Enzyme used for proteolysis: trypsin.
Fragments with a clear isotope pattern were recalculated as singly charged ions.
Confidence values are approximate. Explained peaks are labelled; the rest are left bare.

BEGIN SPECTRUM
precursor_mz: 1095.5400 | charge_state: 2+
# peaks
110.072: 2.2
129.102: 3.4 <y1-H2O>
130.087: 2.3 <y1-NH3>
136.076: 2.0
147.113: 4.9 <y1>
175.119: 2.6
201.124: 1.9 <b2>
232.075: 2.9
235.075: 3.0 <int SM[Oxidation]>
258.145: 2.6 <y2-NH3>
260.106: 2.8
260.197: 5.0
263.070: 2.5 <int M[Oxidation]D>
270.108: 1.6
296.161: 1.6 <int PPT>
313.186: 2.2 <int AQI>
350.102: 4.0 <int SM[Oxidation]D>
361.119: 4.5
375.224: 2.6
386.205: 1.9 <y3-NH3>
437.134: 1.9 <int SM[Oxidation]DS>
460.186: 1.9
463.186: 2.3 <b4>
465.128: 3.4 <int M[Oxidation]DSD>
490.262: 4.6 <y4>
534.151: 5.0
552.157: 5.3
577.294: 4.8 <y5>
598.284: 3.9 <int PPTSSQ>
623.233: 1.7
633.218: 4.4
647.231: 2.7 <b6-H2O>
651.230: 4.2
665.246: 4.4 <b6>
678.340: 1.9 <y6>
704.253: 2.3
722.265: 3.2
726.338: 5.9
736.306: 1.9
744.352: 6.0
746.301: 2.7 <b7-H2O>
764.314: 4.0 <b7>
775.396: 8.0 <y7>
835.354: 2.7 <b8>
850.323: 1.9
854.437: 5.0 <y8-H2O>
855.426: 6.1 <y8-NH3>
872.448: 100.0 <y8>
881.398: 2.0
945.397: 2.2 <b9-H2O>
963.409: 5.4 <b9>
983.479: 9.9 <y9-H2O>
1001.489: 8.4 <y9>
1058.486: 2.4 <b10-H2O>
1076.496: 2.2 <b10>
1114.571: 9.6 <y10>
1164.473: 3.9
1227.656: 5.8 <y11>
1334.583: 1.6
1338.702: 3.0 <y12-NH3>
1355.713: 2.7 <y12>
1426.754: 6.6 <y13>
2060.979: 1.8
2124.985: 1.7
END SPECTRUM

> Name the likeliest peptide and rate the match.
{"ISM[Oxidation]DSDVAQIIEPPTSSQQK": "very likely, 90%"}

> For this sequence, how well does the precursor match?
The expected m/z is 1095.5334, making the error +6.1 ppm.

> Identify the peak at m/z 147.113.
The m/z 147.113 peak is y1, meaning the last residue (K), charge 1+.